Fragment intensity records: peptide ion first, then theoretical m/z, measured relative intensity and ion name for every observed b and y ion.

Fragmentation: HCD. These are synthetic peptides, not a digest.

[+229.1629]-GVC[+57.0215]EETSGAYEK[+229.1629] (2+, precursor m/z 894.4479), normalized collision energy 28
287.192,29 <b1>
376.276,100 <y1>
386.260,52 <b2>
505.318,34 <y2>
546.291,34 <b3>
668.382,58 <y3>
675.333,44 <b4>
796.440,47 <y5>
804.376,72 <b5>
905.424,32 <b6>
984.520,52 <y7>
992.456,48 <b7>
1049.477,29 <b8>
1120.514,47 <b9>
1402.636,34 <y10>
1412.620,60 <b11>

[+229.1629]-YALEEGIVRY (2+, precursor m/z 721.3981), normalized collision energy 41
182.081,2 <y1>
338.182,9 <y2>
393.234,49 <b1>
437.251,6 <y3>
464.271,56 <b2>
550.335,2 <y4>
577.355,45 <b3>
607.356,45 <y5>
630.861,3 <b9++>
706.397,60 <b4>
736.399,21 <y6>
835.440,35 <b5>
865.441,8 <y7>
892.461,100 <b6>
978.525,16 <y8>
1005.545,17 <b7>
1049.563,29 <y9>
1104.614,10 <b8>

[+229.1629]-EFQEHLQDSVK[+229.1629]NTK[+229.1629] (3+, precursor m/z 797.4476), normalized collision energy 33
359.213,29 <b1>
376.276,27 <y1>
450.724,26 <b5++>
474.816,13 <y4++>
477.323,13 <y2>
506.281,18 <b2>
507.266,6 <b6++>
524.350,7 <y5++>
567.866,100 <y6++>
571.296,9 <b7++>
591.366,22 <y3>
625.379,12 <y7++>
628.809,8 <b8++>
634.340,19 <b3>
689.409,18 <y8++>
745.951,15 <y9++>
763.382,33 <b4>
814.480,29 <y10++>
879.002,10 <y11++>
900.441,24 <b5>
943.031,7 <y12++>
948.624,11 <y4>
1013.525,7 <b6>
1016.565,7 <y13++>
1134.725,9 <y6>
1256.611,16 <b8>

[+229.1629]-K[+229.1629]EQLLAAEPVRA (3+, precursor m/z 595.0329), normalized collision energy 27
246.156,2 <y2>
294.218,9 <b1++>
358.739,31 <b2++>
422.768,43 <b3++>
442.277,68 <y4>
479.310,62 <b4++>
535.852,63 <b5++>
606.889,44 <b7++>
642.357,22 <y6>
671.411,100 <b8++>
713.394,34 <y7>
719.937,5 <b9++>
769.471,6 <b10++>
826.478,19 <y8>
939.562,7 <y9>
1067.621,6 <y10>

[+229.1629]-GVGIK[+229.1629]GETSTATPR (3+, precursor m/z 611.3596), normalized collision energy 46
175.119,76 <y1>
272.172,73 <y2>
287.192,90 <b1>
373.219,9 <y3>
386.260,55 <b2>
443.282,100 <b3>
457.315,51 <b5++>
485.826,36 <b6++>
545.304,12 <y5>
550.347,65 <b7++>
556.366,56 <b4>
600.871,27 <b8++>
632.336,19 <y6>
638.857,9 <y10++>
644.387,48 <b9++>
694.911,35 <b10++>
695.399,20 <y11++>
723.909,11 <y12++>
733.384,38 <y7>
862.427,8 <y8>
919.448,40 <y9>
1276.706,8 <y10>

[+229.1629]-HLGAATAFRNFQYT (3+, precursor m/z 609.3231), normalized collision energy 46
120.066,17 <y1>
184.118,5 <b1++>
240.660,11 <b2++>
269.171,60 <b3++>
283.129,7 <y2>
304.690,26 <b4++>
340.208,5 <b5++>
367.229,100 <b1>
390.732,3 <b6++>
426.250,2 <b7++>
480.313,16 <b2>
537.335,31 <b3>
574.280,1 <y9++>
577.835,7 <b9++>
608.372,20 <b4>
634.857,7 <b10++>
679.409,9 <b5>
780.457,3 <b6>
828.400,1 <y6>
851.494,4 <b7>
975.468,1 <y7>
998.562,1 <b8>
1046.505,1 <y8>
1147.553,1 <y9>